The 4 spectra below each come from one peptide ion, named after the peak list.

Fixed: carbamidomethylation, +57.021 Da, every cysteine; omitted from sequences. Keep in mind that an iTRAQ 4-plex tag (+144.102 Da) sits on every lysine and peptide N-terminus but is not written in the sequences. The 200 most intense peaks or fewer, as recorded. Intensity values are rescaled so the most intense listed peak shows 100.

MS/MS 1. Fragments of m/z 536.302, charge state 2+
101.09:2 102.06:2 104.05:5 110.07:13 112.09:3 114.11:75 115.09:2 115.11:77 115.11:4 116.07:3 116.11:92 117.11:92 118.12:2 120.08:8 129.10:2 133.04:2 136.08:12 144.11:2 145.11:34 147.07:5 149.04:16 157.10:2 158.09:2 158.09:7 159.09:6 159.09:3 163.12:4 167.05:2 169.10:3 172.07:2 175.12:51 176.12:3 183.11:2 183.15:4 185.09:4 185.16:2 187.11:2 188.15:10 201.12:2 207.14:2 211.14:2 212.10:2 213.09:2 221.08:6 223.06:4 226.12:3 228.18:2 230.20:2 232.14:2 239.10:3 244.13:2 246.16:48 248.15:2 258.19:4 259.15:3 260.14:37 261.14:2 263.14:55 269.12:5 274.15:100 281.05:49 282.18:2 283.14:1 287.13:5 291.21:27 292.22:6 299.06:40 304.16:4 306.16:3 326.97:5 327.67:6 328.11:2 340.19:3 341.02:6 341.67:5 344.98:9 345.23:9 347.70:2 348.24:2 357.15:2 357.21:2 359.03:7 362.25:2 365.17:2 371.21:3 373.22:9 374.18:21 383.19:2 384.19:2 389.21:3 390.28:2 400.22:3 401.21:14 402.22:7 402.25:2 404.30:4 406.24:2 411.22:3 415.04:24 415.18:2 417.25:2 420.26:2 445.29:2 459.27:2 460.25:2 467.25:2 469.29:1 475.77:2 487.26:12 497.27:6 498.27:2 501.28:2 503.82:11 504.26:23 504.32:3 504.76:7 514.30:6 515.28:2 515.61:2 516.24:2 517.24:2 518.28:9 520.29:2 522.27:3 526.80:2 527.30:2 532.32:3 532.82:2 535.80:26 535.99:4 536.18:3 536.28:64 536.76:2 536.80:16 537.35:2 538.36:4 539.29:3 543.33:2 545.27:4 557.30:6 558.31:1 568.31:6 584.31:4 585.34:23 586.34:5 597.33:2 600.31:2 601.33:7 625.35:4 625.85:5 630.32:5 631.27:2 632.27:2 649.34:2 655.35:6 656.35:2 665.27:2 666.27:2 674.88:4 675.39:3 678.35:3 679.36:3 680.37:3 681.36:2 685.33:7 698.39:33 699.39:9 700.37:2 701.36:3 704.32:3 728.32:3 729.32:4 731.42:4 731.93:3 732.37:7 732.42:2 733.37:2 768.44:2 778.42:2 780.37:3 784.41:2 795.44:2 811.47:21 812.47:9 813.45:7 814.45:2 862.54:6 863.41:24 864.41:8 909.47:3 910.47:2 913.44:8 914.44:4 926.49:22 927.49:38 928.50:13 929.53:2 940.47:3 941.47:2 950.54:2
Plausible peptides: {"DLPSPIER selected as M+1": "99%"}
Modifications: only the fixed ones
What each peak is: 102.06 Imm-E | 112.09 Imm-R-NH3 | 114.11 tag reporter | 115.11 tag reporter | 115.11 tag reporter | 116.11 tag reporter | 117.11 tag reporter | 118.12 tag reporter isotope | 145.11 cleaved tag | 158.09 y1-NH3 | 175.12 y1 | 176.12 y1 isotope | 232.14 a1 | 260.14 b1 | 261.14 b1 isotope | 287.13 y2-NH3 | 304.16 y2 | 345.23 a2 | 373.22 b2 | 400.22 y3-NH3 | 417.25 y3 | 497.27 y4-NH3 | 498.27 y4-NH3 isotope | 514.30 y4 | 526.80 precursor-H2O^2 | 527.30 precursor-H2O^2 isotope | 535.80 precursor^2 | 539.29 b4-H2O | 557.30 b4 | 558.31 b4 isotope | 584.31 y5-NH3 | 601.33 y5 | 680.37 y6-H2O | 681.36 y6-NH3 | 698.39 y6 | 699.39 y6 isotope | 811.47 y7 | 812.47 y7 isotope

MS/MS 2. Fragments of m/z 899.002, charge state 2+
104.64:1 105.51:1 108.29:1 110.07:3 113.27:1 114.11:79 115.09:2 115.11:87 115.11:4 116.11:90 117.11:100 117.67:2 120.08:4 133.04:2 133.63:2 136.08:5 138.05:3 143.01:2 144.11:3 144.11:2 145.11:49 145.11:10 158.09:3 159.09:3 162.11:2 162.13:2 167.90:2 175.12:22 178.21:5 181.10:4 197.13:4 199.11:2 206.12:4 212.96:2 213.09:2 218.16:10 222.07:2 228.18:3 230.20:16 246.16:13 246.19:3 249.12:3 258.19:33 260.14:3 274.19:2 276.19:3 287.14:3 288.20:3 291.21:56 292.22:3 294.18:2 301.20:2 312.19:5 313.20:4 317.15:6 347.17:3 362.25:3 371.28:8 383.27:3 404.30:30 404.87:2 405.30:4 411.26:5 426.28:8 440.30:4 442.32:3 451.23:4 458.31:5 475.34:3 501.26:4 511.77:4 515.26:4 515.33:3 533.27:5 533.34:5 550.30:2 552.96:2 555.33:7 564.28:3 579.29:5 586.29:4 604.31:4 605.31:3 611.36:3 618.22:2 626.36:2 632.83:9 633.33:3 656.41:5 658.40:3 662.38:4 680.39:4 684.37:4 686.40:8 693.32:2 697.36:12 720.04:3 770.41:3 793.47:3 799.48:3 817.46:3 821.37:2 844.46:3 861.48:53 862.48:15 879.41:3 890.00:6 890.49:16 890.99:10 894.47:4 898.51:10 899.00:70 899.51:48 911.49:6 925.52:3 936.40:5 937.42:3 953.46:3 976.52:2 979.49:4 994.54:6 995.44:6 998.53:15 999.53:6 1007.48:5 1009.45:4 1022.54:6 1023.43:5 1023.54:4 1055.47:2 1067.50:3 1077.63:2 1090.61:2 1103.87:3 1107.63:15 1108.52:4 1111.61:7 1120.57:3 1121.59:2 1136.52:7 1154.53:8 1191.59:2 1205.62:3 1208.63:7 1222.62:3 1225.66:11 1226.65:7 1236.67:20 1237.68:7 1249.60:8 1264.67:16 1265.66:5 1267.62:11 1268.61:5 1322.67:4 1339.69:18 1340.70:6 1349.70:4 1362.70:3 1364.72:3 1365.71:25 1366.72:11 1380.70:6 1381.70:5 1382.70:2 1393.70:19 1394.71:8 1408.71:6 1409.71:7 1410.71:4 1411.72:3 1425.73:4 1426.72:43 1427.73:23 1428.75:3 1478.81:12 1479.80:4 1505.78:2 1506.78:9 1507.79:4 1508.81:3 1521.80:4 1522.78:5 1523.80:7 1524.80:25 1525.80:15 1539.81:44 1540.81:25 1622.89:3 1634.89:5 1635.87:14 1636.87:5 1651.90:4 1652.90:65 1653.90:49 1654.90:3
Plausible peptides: {"IISNNLSNIEELK with a sodium ion in place of a proton (+21.982 Da); the site is not settled": "90%"}
Organism: Mus musculus
What each peak is: 114.11 tag reporter | 115.11 tag reporter | 115.11 tag reporter | 116.11 tag reporter | 117.11 tag reporter | 145.11 cleaved tag | 230.20 a1 | 258.19 b1 | 274.19 y1-NH3 | 291.21 y1 | 292.22 y1 isotope | 371.28 b2 | 404.30 y2 | 405.30 y2 isotope | 440.30 b3-H2O | 458.31 b3 | 515.33 y3-H2O | 533.34 y3 | 555.33 b4-NH3 | 658.40 a5 | 684.37 y4 | 686.40 b5 | 770.41 y12^2 | 799.48 b6 | 890.00 precursor-H2O^2 | 890.49 precursor-NH3^2 | 890.99 precursor-NH3^2 isotope | 894.47 y6-NH3 | 899.00 precursor^2 | 899.51 precursor^2 isotope | 911.49 y6 | 998.53 y7 | 999.53 y7 isotope | 1111.61 y8 | 1208.63 y9-NH3 | 1225.66 y9 | 1236.67 a10 | 1237.68 a10 isotope | 1264.67 b10 | 1265.66 b10 isotope | 1322.67 y10-NH3 | 1339.69 y10 | 1365.71 a11 | 1366.72 a11 isotope | 1393.70 b11 | 1394.71 b11 isotope | 1408.71 y11-H2O | 1409.71 y11-NH3 | 1410.71 y11-NH3 isotope | 1411.72 y11-NH3 2nd isotope | 1426.72 y11 | 1427.73 y11 isotope | 1506.78 b12 | 1507.79 b12 isotope | 1521.80 y12-H2O | 1522.78 y12-NH3 | 1523.80 y12-NH3 isotope | 1539.81 y12 | 1540.81 y12 isotope

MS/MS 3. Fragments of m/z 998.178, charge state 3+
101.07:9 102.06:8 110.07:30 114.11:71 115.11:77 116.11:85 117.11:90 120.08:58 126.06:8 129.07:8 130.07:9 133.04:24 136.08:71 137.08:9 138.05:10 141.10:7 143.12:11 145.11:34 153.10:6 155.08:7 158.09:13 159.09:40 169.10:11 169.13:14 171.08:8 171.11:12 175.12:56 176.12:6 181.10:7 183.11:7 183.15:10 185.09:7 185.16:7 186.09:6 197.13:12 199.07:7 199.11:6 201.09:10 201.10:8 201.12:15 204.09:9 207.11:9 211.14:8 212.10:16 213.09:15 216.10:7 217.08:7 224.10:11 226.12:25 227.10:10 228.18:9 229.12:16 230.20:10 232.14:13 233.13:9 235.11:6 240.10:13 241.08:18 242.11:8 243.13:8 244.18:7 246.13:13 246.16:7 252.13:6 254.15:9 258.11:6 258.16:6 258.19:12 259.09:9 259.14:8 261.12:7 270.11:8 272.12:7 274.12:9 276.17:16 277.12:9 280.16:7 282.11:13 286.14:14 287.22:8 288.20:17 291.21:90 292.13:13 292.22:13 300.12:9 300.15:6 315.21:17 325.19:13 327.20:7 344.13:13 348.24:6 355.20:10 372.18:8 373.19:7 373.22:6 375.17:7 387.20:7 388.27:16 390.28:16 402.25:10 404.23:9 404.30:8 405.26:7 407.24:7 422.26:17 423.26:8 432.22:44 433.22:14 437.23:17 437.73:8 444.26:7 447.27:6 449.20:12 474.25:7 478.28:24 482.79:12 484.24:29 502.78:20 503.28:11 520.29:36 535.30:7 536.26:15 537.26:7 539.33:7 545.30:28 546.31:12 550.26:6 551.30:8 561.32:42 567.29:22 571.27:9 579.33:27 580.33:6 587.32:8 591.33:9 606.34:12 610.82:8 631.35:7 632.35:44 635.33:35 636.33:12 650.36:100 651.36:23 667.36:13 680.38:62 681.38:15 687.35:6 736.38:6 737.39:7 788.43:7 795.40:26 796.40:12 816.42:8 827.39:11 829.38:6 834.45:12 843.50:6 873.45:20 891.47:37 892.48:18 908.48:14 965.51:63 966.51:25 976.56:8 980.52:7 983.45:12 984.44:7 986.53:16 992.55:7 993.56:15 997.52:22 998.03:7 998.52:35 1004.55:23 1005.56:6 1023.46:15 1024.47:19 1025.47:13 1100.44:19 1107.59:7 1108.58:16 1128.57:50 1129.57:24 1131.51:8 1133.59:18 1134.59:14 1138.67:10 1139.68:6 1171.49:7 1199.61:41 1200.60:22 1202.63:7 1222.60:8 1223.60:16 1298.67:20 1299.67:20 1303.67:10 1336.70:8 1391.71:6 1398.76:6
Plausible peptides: {"GIYTAPSGLESTCLVVAYGLDIYQTR selected as M+1": "99%"}
Modifications: only the fixed ones
Organism: Mus musculus
What each peak is: 101.07 Imm-Q | 102.06 Imm-E | 114.11 tag reporter | 115.11 tag reporter | 116.11 tag reporter | 117.11 tag reporter | 133.04 Imm-C(cam) | 136.08 Imm-Y | 137.08 Imm-Y isotope | 141.10 internal AP-CO | 143.12 internal GL-CO | 145.11 cleaved tag | 158.09 y1-NH3 | 169.10 internal AP | 171.11 internal GL | 175.12 y1 | 176.12 y1 isotope | 185.09 internal PS | 199.07 internal ES-H2O | 201.12 internal LD-CO | 207.11 internal AY-CO | 217.08 internal ES | 224.10 internal PSG-H2O | 229.12 internal LD | 235.11 internal AY | 242.11 internal PSG | 243.13 internal LE | 246.13 internal CL-CO | 258.16 y2-H2O | 259.14 y2-NH3 | 274.12 internal CL | 276.17 y2 | 286.14 internal GLD | 287.22 a2 | 292.13 internal YQ | 300.15 internal GLE | 315.21 b2 | 355.20 internal PSGL | 373.19 internal CLV | 375.17 internal TCL | 387.20 y3-NH3 | 404.23 y3 | 449.20 internal YGLD | 474.25 y8-H2O^2 | 478.28 b3 | 484.24 internal PSGLE | 550.26 y4-NH3 | 561.32 b4-H2O | 567.29 y4 | 571.27 internal PSGLES | 579.33 b4 | 580.33 b4 isotope | 632.35 b5-H2O | 650.36 b5 | 651.36 b5 isotope | 680.38 y5 | 681.38 y5 isotope | 795.40 y6 | 834.45 b7 | 873.45 b8-H2O | 891.47 b8 | 892.48 b8 isotope | 908.48 y7 | 965.51 y8 | 966.51 y8 isotope | 976.56 a9 | 1004.55 b9 | 1005.56 b9 isotope | 1128.57 y9 | 1129.57 y9 isotope | 1133.59 b10 | 1134.59 b10 isotope | 1199.61 y10 | 1200.60 y10 isotope | 1202.63 b11-H2O | 1298.67 y11 | 1299.67 y11 isotope | 1303.67 b12-H2O

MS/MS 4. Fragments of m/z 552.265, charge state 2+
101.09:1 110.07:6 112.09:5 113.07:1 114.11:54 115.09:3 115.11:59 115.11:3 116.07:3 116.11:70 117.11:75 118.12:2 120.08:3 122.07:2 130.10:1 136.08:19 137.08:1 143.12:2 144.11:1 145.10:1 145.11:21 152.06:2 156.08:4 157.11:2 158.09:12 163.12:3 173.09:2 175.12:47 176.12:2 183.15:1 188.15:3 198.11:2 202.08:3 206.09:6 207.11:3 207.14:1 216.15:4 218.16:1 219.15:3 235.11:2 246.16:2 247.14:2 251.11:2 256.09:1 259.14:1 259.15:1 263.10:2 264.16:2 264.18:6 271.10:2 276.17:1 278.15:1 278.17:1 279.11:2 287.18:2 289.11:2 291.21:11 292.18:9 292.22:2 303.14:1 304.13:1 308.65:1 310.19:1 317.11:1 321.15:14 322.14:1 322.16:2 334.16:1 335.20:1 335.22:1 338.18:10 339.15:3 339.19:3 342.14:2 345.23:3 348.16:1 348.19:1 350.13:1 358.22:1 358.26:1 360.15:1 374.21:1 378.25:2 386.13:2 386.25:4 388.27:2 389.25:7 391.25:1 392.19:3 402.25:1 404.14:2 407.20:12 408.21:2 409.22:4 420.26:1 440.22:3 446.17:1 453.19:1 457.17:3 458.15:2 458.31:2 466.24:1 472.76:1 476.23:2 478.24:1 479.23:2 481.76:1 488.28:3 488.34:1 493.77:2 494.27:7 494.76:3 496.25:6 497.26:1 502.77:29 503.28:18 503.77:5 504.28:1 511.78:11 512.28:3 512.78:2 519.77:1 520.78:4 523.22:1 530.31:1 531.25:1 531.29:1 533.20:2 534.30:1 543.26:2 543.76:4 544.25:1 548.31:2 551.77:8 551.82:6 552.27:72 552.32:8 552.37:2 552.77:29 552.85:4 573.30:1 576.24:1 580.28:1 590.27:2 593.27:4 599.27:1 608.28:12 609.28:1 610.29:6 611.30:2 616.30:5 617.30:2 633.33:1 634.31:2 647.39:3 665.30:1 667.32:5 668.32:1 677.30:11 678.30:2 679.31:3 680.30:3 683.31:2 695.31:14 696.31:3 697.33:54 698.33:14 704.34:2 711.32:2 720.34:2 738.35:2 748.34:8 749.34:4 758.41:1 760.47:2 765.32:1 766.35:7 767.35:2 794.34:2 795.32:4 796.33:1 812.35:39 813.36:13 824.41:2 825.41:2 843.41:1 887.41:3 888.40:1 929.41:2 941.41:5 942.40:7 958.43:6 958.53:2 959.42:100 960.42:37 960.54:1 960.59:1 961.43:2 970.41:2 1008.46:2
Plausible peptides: {"FDSNSAYR": "99%"}
Modifications: only the fixed ones
Organism: Mus musculus
What each peak is: 112.09 Imm-R-NH3 | 114.11 tag reporter | 115.11 tag reporter | 115.11 tag reporter | 116.11 tag reporter | 117.11 tag reporter | 118.12 tag reporter isotope | 120.08 Imm-F | 136.08 Imm-Y | 137.08 Imm-Y isotope | 145.11 cleaved tag | 157.11 y1-H2O | 158.09 y1-NH3 | 175.12 y1 | 176.12 y1 isotope | 202.08 internal SN | 207.11 internal AY-CO | 235.11 internal AY | 264.18 a1 | 271.10 internal SNS-H2O | 289.11 internal SNS | 292.18 b1 | 304.13 internal SAY-H2O | 317.11 internal DSN | 321.15 y2-NH3 | 322.14 internal SAY | 322.16 y2-NH3 isotope | 338.18 y2 | 339.19 y2 isotope | 360.15 internal SNSA | 392.19 y3-NH3 | 404.14 internal DSNS | 407.20 b2 | 408.21 b2 isotope | 409.22 y3 | 466.24 a3 | 476.23 b3-H2O | 478.24 y4-H2O | 479.23 y4-NH3 | 496.25 y4 | 497.26 y4 isotope | 543.26 precursor-H2O^2 | 543.76 precursor-NH3^2 | 544.25 precursor-NH3^2 isotope | 552.27 precursor^2 | 552.77 precursor^2 isotope | 580.28 a4 | 590.27 b4-H2O | 593.27 y5-NH3 | 608.28 b4 | 609.28 b4 isotope | 610.29 y5 | 611.30 y5 isotope | 667.32 a5 | 668.32 a5 isotope | 677.30 b5-H2O | 678.30 b5-H2O isotope | 679.31 y6-H2O | 680.30 y6-NH3 | 695.31 b5 | 696.31 b5 isotope | 697.33 y6 | 698.33 y6 isotope | 738.35 a6 | 748.34 b6-H2O | 749.34 b6-H2O isotope | 766.35 b6 | 767.35 b6 isotope | 794.34 y7-H2O | 795.32 y7-NH3 | 796.33 y7-NH3 isotope | 812.35 y7 | 813.36 y7 isotope | 929.41 b7

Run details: The sample originates from Mus musculus. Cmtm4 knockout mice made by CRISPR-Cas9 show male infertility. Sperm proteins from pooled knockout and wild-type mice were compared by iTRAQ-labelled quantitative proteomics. Sample details: material: sperm; itraq mix: Cmtm4 knockout and wild type. Proteins were proteolysed with trypsin. Measured on Q Exactive.